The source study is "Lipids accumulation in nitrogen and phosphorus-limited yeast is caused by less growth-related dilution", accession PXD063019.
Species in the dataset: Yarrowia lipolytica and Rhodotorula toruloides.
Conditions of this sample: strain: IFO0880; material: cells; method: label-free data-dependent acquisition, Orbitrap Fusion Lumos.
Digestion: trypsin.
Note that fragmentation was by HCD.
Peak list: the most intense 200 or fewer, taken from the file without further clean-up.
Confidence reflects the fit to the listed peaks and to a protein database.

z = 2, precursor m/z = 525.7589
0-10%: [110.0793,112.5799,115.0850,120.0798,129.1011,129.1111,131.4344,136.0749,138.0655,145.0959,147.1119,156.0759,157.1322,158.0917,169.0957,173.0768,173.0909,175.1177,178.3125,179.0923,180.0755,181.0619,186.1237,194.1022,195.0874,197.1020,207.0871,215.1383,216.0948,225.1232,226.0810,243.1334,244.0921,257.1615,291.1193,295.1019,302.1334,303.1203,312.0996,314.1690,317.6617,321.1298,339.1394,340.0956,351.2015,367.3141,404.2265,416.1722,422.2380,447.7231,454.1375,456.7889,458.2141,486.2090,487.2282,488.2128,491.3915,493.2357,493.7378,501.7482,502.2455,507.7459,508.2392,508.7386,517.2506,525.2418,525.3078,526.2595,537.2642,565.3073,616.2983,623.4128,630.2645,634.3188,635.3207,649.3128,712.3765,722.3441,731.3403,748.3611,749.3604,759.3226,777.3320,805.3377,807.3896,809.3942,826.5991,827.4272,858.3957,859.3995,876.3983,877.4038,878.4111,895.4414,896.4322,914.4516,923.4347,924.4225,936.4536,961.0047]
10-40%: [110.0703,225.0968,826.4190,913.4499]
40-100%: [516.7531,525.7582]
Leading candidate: HSNFGSFVR
Assignment confidence: 99%
PTMs: none
Calculated monoisotopic mass: 1049.5043 Da
Explained intensity: 75%
Backbone bonds with an ion: 7 of 8
Precursor neutral mass: 1049.503 Da
Residues the ladder does not order: G5-S6
What each peak is:
175.1177	y1
565.3073	y5
712.3765	y6
826.4190	y7
913.4499	y8
225.0968	b2
339.1394	b3
486.2090	b4
630.2645	b6
777.3320	b7
876.3983	b8
158.0917	y1-NH3
257.1615	y2-NH3
404.2265	y3-NH3
809.3942	y7-NH3
895.4414	y8-H2O
896.4322	y8-NH3
207.0871	b2-H2O
321.1298	b3-H2O
759.3226	b7-H2O
858.3957	b8-H2O
197.1020	a2
458.2141	a4
516.7531	precursor-H2O²⁺
525.7582	precursor²⁺
110.0703	imm(H)
120.0798	imm(F)
517.2506	precursor-H2O²⁺+i
526.2595	precursor²⁺+i
827.4272	y7+i
914.4516	y8+i